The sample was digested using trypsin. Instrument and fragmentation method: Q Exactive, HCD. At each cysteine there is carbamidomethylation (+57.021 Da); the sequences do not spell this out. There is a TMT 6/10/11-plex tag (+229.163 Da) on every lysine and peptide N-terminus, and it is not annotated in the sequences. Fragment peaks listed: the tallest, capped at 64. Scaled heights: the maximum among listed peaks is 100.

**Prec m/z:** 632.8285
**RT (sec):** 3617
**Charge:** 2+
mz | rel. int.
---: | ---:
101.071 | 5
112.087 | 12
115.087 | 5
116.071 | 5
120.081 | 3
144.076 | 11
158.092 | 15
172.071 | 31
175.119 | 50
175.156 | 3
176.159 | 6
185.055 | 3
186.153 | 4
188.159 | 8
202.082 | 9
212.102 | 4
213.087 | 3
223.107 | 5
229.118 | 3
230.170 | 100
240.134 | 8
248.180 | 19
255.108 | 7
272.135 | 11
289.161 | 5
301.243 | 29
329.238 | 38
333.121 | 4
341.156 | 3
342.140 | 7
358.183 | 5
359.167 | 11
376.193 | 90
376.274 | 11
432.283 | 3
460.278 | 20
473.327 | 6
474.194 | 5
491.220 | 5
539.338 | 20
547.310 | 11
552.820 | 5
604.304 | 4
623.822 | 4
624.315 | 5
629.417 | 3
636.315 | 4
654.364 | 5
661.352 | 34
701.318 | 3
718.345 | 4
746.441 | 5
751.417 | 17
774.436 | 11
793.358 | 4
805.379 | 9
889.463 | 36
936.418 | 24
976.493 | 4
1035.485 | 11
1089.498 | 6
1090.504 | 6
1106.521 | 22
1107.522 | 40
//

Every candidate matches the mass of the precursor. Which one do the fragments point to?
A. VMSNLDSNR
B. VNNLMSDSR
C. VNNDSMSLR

It is A, VMSNLDSNR. Matching b and y ions: 15 for A, 3 for B and 3 for C.

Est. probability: 0.99
Assignments:
mz,ion
112.087,R-NH3 immonium
158.092,y1-NH3
175.119,y1
202.082,internal SN
229.118,internal LD
230.170,tag ion
272.135,y2-NH3
289.161,y2
301.243,a1
329.238,b1
333.121,internal MSN
358.183,y3-H2O
359.167,y3-NH3
376.193,y3
432.283,a2
460.278,b2
474.194,y4-NH3
491.220,y4
547.310,b3
604.304,y5
623.822,precursor-H2O^2
624.315,precursor-NH3^2
661.352,b4
701.318,y6-NH3
718.345,y6
746.441,a5
774.436,b5
805.379,y7
889.463,b6
936.418,y8
976.493,b7